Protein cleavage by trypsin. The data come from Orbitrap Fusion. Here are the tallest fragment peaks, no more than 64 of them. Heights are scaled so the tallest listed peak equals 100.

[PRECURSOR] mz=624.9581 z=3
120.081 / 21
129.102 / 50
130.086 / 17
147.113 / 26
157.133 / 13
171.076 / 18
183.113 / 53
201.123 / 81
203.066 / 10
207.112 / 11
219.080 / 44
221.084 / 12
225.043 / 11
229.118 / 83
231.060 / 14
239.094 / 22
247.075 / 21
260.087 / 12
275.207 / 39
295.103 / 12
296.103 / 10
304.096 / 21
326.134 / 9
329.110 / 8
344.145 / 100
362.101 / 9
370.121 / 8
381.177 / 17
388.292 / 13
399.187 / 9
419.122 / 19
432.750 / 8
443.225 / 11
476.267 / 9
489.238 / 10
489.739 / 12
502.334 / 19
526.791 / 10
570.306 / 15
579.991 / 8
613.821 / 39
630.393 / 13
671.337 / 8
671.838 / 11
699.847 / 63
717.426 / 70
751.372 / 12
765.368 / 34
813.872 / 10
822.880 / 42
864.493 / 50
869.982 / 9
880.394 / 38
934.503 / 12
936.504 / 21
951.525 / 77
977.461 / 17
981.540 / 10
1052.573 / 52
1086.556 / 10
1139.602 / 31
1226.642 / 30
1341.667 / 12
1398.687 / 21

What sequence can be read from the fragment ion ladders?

Since the precursor at m/z 624.9581 has charge 3+, its neutral mass is 1871.852 Da.

Series: y; read from: C-terminus; start: water plus a proton (19.018):
y1 147.113: +128.095 = K
y2 275.207: +128.094 = K
y3 388.292: +113.085 = L/I
y4 502.334: +114.042 = N
y5 630.393: +128.059 = Q
y6 717.426: +87.033 = S
y7 864.493: +147.067 = F
y8 951.525: +87.032 = S
y9 1052.573: +101.048 = T
y10 1139.602: +87.029 = S
y11 1226.642: +87.040 = S
y12 1341.667: +115.025 = D
y13 1398.687: +57.020 = G
From the last y ion up to MH+: 474.17 = a gap of unknown composition

b series, read from the N-terminus, starting from a proton (1.007):
b2 229.118: +228.111 = possibly D + L/I, or E + V, or M + P
b3 344.145: +115.027 = D

Joining the ladders at b 344.145 and y 1398.687: 131.04 = M

These singly charged ions give only part of the sequence: <gap 228.111>DMGDSSTSFSQNLKK. L stands for leucine or isoleucine, which have the same mass.

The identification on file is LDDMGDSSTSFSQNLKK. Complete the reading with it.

LD accounts for the 228.111 gap (calc. 228.111).
Calculated mass 1871.857 Da; observed 1871.852 Da.

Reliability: almost certain
Peak identities:
y1 147.113
y2 275.207
y3 388.292
y4 502.334
y5 630.393
y6 717.426
y7 864.493
y7^2 432.750
y8 951.525
y8^2 476.267
y9 1052.573
y9^2 526.791
y10 1139.602
y10^2 570.306
y11 1226.642
y11^2 613.821
y12 1341.667
y12^2 671.337
y13 1398.687
y13^2 699.847
y14^2 765.368
y15^2 822.880
y16^2 880.394
b2 229.118
b3 344.145
y1-H2O 129.102
y1-NH3 130.086
y8-NH3 934.503
y15-H2O^2 813.872
b3-H2O 326.134
a2 201.123
int DS 203.066
int DM-CO 219.080
int DD 231.060
int DM 247.075
int GDS 260.087
int DMG 304.096
int DDM 362.101
int DDMG 419.122
int SQNL 443.225
imm(F) 120.081
y12^2 isotope 671.838